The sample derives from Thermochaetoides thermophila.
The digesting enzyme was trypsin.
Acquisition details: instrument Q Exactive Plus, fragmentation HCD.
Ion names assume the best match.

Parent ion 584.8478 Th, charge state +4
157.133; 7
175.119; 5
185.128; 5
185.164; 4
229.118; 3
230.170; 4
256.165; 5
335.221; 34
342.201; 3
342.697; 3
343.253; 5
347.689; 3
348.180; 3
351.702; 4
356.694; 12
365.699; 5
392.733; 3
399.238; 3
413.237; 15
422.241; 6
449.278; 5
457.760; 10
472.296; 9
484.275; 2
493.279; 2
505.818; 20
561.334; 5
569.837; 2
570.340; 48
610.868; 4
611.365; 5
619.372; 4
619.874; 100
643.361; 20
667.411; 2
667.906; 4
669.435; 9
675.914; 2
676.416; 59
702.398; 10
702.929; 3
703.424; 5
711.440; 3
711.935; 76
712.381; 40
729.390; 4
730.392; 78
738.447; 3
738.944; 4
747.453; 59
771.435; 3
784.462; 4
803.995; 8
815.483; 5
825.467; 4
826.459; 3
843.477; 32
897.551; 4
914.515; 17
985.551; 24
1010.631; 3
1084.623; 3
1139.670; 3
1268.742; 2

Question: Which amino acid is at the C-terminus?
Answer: It is arginine (R).

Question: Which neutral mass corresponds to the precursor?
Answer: It is 2335.362 Da, since (m/z − 1.00728) × 4 gives that value.

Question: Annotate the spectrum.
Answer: 157.133 is internal LA-CO, 175.119 is y1, 185.128 is internal LA, 229.118 is internal VE, 230.170 is whole tag, 256.165 is internal LAA, 335.221 is y3^2, 342.201 is internal IVE, 343.253 is b1, 392.733 is y4^2, 413.237 is internal AIVE, 449.278 is y5^2, 472.296 is b2, 505.818 is y6^2, 561.334 is y7-H2O^2, 570.340 is y7^2, 610.868 is y8-H2O^2, 611.365 is y8-NH3^2, 619.874 is y8^2, 643.361 is b4, 667.411 is y9-H2O^2, 667.906 is y9-NH3^2, 669.435 is y3, 676.416 is y9^2, 702.398 is a5, 702.929 is y10-H2O^2, 703.424 is y10-NH3^2, 711.935 is y10^2, 712.381 is b5-H2O, 730.392 is b5, 738.447 is y11-H2O^2, 738.944 is y11-NH3^2, 747.453 is y11^2, 784.462 is y4, 803.995 is y12^2, 815.483 is a6, 825.467 is b6-H2O, 843.477 is b6, 897.551 is y5, 914.515 is b7, 985.551 is b8, 1010.631 is y6, 1139.670 is y7

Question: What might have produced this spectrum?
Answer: (+229.16)-LENGSLAAIVEIIDHK(+229.16)R (prob. 99%)

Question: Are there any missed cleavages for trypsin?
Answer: It contains 1, located after K16.

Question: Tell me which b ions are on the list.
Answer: b1, b2, b4, b5, b6, b7 and b8.

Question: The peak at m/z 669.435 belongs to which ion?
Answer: You are looking at y3 at m/z 669.435, which corresponds to the last 3 residues (HKR), charge 1+.